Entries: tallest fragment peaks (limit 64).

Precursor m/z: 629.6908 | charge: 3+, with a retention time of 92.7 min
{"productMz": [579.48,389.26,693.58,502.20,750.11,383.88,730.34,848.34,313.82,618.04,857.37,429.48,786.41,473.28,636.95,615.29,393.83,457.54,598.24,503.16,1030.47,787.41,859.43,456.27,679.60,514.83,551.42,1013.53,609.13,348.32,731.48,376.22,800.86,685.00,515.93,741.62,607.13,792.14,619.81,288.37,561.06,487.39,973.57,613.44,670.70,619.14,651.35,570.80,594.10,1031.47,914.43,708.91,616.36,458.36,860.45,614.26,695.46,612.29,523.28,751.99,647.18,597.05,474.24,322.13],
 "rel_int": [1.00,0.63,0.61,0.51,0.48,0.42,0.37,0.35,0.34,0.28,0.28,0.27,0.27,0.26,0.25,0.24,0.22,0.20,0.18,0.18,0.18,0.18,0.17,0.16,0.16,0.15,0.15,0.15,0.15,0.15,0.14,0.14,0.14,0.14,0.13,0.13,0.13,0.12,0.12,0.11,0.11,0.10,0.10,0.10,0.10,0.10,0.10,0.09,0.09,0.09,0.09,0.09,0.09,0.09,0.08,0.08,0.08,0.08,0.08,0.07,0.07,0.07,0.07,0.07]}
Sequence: [+229.1629]-ILK[+42.0106]C[+57.0215]AGNEDIITLR
Probability: 99%
Molecular formula: C79[13C]4H144N21[15N]O25S
Intensity explained: 57%
Bonds covered: 11 of 13
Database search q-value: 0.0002
From protein: Proliferating cell nuclear antigen (PCNA, P12004)
Position in protein: 78-91
Neutral mass: 1886.051 Da
Order not fixed by the main ion series: I1-L2, L13-R14
Annotated peaks: b(3)(2+) = 313.82; y(3) = 389.26; b(4)(2+) = 393.83; b(2) = 456.27; y(8)(2+) = 487.39; y(4) = 502.20; y(4) M+1 = 503.16; b(7)(2+) = 514.83; y(10)(2+) = 551.42; b(8)(2+) = 579.48; y(5) = 615.29; y(5) M+1 = 616.36; b(9)(2+) = 636.95; b(10)(2+) = 693.58; y(6) = 730.34; y(6) M+1 = 731.48; b(11)(2+) = 750.11; b(4) = 786.41; b(12)(2+) = 800.86; b(5) or b(13)(2+) = 857.37; y(7) = 859.43; y(7) M+1 = 860.45; b(6) = 914.43; y(8) = 973.57; y(9) = 1030.47; y(9) M+1 = 1031.47

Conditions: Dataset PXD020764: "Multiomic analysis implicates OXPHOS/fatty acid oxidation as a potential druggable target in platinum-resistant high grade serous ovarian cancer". Sample origin: Homo sapiens. The sample: material: cells; health: high grade serous ovarian cancer; extract: acetyl-lysine peptide enrichment (acetylome); multiplexed conditions: cell line pairs (platinum-sensitive and resistant), carboplatin 8 h, 24 h or vehicle, plus bridge channel. enzyme=trypsin. MS instrument: Orbitrap Fusion | fragmentation: CID. MS2 resolution: low (0.5 m/z tolerance).